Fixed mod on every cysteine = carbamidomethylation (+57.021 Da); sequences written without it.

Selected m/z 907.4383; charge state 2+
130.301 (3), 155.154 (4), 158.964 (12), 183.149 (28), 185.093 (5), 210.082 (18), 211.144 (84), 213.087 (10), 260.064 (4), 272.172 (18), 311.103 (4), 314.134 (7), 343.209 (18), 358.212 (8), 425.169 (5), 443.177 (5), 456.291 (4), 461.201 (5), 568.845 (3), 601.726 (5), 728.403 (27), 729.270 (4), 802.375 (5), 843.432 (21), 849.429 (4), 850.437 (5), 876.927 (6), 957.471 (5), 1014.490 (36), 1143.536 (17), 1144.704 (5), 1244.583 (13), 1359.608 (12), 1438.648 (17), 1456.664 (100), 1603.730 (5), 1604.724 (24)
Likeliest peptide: LPEMSIEVHGSNGTMLV
Confidence in the match: doubtful
Other candidates: none
Measured neutral mass: 1812.862 Da
Peak assignments: 183.149 is a2 | 211.144 is b2 | 461.201 is int EMSI | 802.375 is y15²⁺ | 1014.490 is y10 | 1143.536 is y11 | 1456.664 is y14-H2O | 1603.730 is y15

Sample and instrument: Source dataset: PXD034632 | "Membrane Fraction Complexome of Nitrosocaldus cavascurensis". organism=Candidatus Nitrosocaldus cavascurensis. Recorded for this sample: material: cell membrane fraction; medium: freshwater medium with 1 mM ammonium chloride and 1 mM pyruvate; setting: bioreactor batch culture at 68 °C, pH 7.0; extract: n-dodecyl-beta-D-maltoside solubilized membrane proteins, blue-native PAGE gel bands. Digestion was done with trypsin. Acquired on Q Exactive HF. The software merged each recognised isotope cluster into one peak at charge 1.